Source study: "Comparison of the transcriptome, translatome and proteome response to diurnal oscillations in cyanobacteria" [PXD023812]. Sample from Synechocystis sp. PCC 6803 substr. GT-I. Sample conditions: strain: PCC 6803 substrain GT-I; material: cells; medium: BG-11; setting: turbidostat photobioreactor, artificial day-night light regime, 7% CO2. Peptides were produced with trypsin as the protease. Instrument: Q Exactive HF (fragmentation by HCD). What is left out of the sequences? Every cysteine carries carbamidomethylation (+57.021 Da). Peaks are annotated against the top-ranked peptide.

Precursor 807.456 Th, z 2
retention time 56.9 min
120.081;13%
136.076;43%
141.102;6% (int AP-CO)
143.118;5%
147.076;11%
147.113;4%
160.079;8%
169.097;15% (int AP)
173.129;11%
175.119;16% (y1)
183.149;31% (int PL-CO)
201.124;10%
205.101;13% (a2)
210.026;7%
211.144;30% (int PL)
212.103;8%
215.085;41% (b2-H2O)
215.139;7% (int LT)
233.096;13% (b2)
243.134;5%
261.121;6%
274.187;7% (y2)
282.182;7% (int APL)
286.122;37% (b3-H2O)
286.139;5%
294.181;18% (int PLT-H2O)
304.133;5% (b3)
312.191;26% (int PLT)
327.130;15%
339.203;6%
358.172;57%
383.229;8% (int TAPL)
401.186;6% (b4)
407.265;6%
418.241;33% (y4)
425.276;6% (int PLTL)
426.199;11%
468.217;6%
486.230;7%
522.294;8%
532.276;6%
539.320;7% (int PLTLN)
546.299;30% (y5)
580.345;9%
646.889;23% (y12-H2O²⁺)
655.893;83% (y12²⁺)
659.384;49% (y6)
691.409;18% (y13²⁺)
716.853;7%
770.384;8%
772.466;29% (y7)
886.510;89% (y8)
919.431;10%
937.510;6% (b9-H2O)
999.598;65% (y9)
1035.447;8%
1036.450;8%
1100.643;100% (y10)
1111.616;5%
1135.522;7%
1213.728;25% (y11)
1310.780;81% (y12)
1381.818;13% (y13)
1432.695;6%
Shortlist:
- MTAPLTLNLLQGSVR, probability 0.99
PTMs: none
Molecular formula: C70H124N20O21S
Monoisotopic mass: 1612.8971 Da
Explained intensity: 74%
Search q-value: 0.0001
Protein's organism: Synechocystis sp.
Observed mass: 1612.897 Da